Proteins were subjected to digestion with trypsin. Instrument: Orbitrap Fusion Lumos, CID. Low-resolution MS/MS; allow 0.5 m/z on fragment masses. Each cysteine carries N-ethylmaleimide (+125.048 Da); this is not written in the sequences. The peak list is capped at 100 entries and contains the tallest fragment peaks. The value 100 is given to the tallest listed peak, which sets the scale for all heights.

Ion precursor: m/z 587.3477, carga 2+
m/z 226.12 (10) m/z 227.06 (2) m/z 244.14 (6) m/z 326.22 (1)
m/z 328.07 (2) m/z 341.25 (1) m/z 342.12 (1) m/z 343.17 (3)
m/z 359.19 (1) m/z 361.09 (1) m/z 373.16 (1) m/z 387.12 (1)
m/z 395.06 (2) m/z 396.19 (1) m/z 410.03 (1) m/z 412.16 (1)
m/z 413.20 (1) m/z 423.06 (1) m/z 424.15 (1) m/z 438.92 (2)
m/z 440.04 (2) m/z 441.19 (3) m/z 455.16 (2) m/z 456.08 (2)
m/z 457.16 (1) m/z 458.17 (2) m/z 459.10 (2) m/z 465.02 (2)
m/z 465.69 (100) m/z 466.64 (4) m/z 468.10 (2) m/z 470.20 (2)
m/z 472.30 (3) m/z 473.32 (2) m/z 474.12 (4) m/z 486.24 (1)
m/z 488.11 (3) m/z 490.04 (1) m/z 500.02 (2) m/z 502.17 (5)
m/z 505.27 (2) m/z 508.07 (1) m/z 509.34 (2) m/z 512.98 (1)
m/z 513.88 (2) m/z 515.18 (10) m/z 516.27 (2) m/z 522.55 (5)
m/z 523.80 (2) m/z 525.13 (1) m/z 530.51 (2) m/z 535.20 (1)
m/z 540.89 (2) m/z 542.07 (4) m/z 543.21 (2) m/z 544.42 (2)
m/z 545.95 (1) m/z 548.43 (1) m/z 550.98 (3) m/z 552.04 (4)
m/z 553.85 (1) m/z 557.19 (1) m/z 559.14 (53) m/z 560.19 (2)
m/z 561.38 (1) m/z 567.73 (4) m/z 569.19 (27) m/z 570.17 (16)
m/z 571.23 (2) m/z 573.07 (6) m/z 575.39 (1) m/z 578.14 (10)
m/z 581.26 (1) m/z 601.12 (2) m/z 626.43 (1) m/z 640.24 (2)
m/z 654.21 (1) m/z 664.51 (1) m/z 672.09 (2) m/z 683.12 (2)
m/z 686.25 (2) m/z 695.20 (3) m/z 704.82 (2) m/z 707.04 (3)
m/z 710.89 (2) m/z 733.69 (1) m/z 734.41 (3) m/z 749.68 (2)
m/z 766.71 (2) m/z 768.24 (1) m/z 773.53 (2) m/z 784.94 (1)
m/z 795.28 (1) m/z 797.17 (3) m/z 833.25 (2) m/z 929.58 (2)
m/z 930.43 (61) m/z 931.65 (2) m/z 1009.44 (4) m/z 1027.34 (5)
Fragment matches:
m/z 502.17: y4
m/z 930.43: y8
m/z 465.69: y8++
m/z 515.18: y9++ +V
m/z 559.14: y10++ +S
m/z 244.14: b3 +GSV
m/z 488.11: b5 +PF
m/z 672.09: b7 +LA
m/z 1027.34: b10 +ELI
m/z 226.12: b3-H2O
m/z 1009.44: b10-H2O
m/z 578.14: precursor-H2O++
Putative peptide: GSVPFLAELIK
ID confidence: near certain, 99%
Not ruled out: none found
Modified residues: none | Elemental formula: C56H92N12O15 | Monoisotopic mass: 1172.6805 Da | Precursor error: +0.3 ppm | Share of listed intensity explained: 56% | Backbone bonds with an ion: 6 of 10 | Neutral mass: 1172.681 Da